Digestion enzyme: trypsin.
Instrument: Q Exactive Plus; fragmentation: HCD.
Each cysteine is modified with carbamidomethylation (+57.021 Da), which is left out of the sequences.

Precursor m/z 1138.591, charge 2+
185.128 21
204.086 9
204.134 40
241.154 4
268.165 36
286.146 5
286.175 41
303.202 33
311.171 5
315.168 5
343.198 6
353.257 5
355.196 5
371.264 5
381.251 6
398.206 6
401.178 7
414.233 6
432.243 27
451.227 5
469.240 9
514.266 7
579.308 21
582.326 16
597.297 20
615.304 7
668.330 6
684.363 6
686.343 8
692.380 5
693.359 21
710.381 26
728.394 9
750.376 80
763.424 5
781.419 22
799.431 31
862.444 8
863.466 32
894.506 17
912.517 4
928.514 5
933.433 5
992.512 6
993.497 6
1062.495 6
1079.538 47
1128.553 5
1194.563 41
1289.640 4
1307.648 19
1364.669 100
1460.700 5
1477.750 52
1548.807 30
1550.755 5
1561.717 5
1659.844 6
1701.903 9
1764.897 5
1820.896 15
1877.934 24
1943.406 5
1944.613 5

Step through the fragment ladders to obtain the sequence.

Precursor m/z = 1138.591, charge = 2+, neutral mass = 2275.167 Da.

Take water plus a proton (19.018) as the start and read the y series from the C-terminus:
y2 204.134: +185.116 = a gap consistent with G + K
y3 303.202: +99.068 = V
y4 432.243: +129.041 = E
y5 579.308: +147.065 = F
y6 693.359: +114.051 = N
y7 750.376: +57.017 = G
y8 863.466: +113.090 = L/I
y9 992.512: +129.046 = E
y10 1079.538: +87.026 = S
y11 1194.563: +115.025 = D
y12 1307.648: +113.085 = L/I
y13 1364.669: +57.021 = G
y14 1477.750: +113.081 = L/I
y15 1548.807: +71.057 = A
y ion 1877.934: +329.127 = unidentified residues
From the final y ion to the full peptide (MH+): 398.24 = unidentified residues

The b ladder begins at 1.007 (a proton) and is read from the N-terminus:
b2 185.128: +184.121 = a gap consistent with A + L/I
b3 286.175: +101.047 = T
b ion 728.394: +442.219 = unidentified residues
b ion 799.431: +71.037 = A
b ion 912.517: +113.086 = L/I

Given the precursor mass, the b ion at 286.175 and the y ion at 1877.934 break bonds that are 113.07 apart: L/I

Combined: [gap 184.121]TL[gap 329.127]ALGLDSELGNFEV[gap 185.116]. These steps give only the mass of each gap. Mass does not tell L from I, so L stands for either.

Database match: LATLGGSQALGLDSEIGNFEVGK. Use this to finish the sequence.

- LA: calculated 184.121, observed 184.121
- GGSQ: calculated 329.134, observed 329.127
- GK: calculated 185.116, observed 185.116
Its calculated mass is 2275.170 Da, and the precursor gives 2275.167.

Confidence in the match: high
Explained peaks: b2 (185.13) | y2 (204.13) | b3-H2O (268.17) | b3 (286.18) | y3 (303.20) | internal LGGS (315.17) | internal ATLG (343.20) | b4-H2O (381.25) | y4-H2O (414.23) | y4 (432.24) | y5 (579.31) | b7-H2O (582.33) | y6 (693.36) | b8-H2O (710.38) | b8 (728.39) | y7 (750.38) | b9-H2O (781.42) | b9 (799.43) | y8 (863.47) | b10-H2O (894.51) | b10 (912.52) | y9 (992.51) | y10-NH3 (1062.50) | y10 (1079.54) | y11 (1194.56) | y12-H2O (1289.64) | y12 (1307.65) | y13 (1364.67) | y14-NH3 (1460.70) | y14 (1477.75) | y15 (1548.81) | y16-NH3 (1659.84) | y18 (1820.90) | y19 (1877.93)